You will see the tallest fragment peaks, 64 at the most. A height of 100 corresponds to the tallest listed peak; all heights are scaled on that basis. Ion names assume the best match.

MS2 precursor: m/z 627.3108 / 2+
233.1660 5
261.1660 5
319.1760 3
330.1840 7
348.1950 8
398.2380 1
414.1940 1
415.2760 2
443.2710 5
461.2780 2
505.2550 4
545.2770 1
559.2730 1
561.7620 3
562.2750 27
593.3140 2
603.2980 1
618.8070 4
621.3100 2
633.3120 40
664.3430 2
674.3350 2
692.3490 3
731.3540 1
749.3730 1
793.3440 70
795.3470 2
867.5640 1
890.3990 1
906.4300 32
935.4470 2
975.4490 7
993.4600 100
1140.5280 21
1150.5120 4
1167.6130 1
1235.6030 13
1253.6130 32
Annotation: 233.17 is a2, 261.17 is b2, 319.18 is y3, 330.18 is b3-H2O, 348.20 is b3, 443.27 is b4-H2O, 461.28 is b4, 505.26 is y4, 561.76 is y10-H2O++, 562.28 is y5, 593.31 is a5, 603.30 is b5-H2O, 618.81 is precursor-NH3++, 621.31 is b5, 633.31 is y6, 674.34 is b6-H2O, 692.35 is b6, 731.35 is b7-H2O, 749.37 is b7, 793.34 is y7, 906.43 is y8, 935.45 is b8, 975.45 is y9-H2O, 993.46 is y9, 1140.53 is y10, 1253.61 is precursor
Match: LFSLC(cam)AGWGSR 0.99
Monoisotopic mass: 1252.6023 Da | Mass error: +3.8 ppm | Cleavages seen: 8 of 10 | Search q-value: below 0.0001 | Precursor neutral mass: 1252.607 Da

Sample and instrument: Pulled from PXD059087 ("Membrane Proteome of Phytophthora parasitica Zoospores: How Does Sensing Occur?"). The sample under study is from Phytophthora nicotianae. Sample details: material: zoospore flagella membrane fraction; time: zoospore stage; medium: V8 liquid medium, then 2% water agar for 7 days, zoospores released in water; extract: membrane-enriched (Mem-PER), SDS-PAGE gel band in-gel tryptic digest. Proteins were proteolysed with trypsin. Analysis was carried out on timsTOF Pro.